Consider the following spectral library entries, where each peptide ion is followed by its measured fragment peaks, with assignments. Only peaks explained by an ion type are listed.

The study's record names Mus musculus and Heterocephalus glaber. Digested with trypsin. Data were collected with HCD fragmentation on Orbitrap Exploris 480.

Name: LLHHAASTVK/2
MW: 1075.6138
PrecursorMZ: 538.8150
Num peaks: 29
110.071 533 immonium H
129.102 170 y(1)-H2O
130.086 213 y(1)-NH3
147.113 352 y(1)
199.181 160 a(2)
209.104 63 internal-HA
246.182 108 y(2)
251.151 81 internal-LH
275.125 150 internal-HH
346.225 93 b(3)-H2O
357.200 276 y(7)(2+)
364.235 476 b(3)
407.224 78 b(8)-H2O(2+)
416.726 81 y(8)-H2O(2+)
425.731 999 y(8)(2+)
434.261 97 y(4)
459.245 77 internal-LHHA
473.299 85 a(4)
482.275 170 y(9)(2+)
501.291 82 b(4)
505.299 123 y(5)
572.330 124 b(5)
576.335 481 y(6)
643.367 109 b(6)
695.389 74 y(7)-H2O
713.395 980 y(7)
813.432 214 b(8)-H2O
850.450 290 y(8)
912.499 67 b(9)-H2O
Reliability: firm, 99%